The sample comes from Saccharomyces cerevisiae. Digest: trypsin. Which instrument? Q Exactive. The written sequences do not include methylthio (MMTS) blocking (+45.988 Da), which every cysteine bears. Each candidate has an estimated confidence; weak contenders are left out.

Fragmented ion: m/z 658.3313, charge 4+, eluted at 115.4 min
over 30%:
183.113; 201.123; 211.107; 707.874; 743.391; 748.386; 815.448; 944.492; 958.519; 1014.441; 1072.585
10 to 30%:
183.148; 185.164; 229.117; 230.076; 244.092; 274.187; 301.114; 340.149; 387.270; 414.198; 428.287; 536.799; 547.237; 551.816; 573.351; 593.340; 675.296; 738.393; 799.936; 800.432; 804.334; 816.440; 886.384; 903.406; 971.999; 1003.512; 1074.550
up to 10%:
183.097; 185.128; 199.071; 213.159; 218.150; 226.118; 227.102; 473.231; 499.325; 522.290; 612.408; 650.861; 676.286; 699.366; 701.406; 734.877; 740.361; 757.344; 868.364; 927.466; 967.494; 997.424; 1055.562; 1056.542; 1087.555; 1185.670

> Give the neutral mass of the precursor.
It comes to 2629.296 Da, via (m/z − 1.00728) × 4.

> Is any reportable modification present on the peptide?
No modification to report.

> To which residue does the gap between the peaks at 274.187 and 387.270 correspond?
The residue mass of leucine or isoleucine (L/I) is 113.084, which matches the gap of 113.083.

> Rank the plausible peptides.
EVESDKSEQIANDIKENQWLVR [99%]

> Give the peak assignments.
a_2	201.123
y_7	944.492
y_8	1072.585
b_2-H2O	211.107
y_12^2+	743.391
y_6	815.448
y_11^2+	707.874
b_9-H2O	1014.441
b_2	229.117
y_4	573.351
internal AND	301.114
y_3	387.270
internal LV-CO	185.164
y_9^2+	593.340
b_8-H2O	886.384
y_8^2+	536.799
internal ND	230.076
y_13^2+ M+1	800.432
b_3-H2O	340.149
y_2	274.187
y_13^2+	799.936
internal EN	244.092
internal IAND	414.198
y_16^2+	971.999
y_5	701.406
y_8-NH3	1055.562
y_9	1185.670
internal IA	185.128
y_11-NH3^2+	699.366
y_12-NH3^2+	734.877
internal LV	213.159
internal KSEQ	473.231
y_7-NH3	927.466

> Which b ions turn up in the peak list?
b2.

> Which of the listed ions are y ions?
y2, y3, y4, y5, y6, y7, y8, y9, y11, y12, y13 and y16.